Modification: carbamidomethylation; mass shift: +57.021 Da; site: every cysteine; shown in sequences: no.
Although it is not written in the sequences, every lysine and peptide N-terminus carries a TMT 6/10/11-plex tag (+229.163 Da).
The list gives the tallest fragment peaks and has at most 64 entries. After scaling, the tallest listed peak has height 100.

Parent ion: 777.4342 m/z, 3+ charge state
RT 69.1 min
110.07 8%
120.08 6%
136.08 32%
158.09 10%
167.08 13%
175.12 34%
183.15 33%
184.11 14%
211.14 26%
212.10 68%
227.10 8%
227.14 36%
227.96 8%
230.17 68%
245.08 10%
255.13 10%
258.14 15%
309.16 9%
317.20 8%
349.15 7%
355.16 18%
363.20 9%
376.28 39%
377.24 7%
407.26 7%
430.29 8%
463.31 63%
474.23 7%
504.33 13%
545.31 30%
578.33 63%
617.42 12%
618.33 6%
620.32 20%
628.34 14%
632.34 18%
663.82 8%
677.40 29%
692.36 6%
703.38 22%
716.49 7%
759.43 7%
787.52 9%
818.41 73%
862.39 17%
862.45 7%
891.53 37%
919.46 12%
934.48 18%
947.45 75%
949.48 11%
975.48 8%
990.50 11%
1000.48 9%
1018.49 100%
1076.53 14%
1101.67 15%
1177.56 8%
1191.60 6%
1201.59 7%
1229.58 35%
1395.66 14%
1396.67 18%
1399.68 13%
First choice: SSVDEDLTPEQIAVLQK 0.90
Molecular formula: C96[13C]8H174N22[15N]2O35 | Error: +1.1 ppm | Intensity explained: 15% | Cleavages seen: 10 of 16 | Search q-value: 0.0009 | Neutral mass: 2329.281 Da | Order taken from the database: S2-D4, E5-D6, P9-I12
Ion assignments: 230.17 -> intact tag, 376.28 -> y1, 862.39 -> b6, 1076.53 -> b8, 504.33 -> y2, 617.42 -> y3, 787.52 -> y5, 975.48 -> b7, 317.20 -> b1, 716.49 -> y4, 618.33 -> b4

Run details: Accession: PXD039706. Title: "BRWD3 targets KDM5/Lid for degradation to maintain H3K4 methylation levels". Biological source: Drosophila melanogaster. Sample details: material: embryos; time: 18-24 h after egg laying; extract: anti-HA immunoprecipitation; mixed conditions: BRWD3-HA IP and Oregon-R control IP, 3 replicates each. Cleavage enzyme: trypsin. Spectra from Orbitrap Fusion, fragmentation method HCD.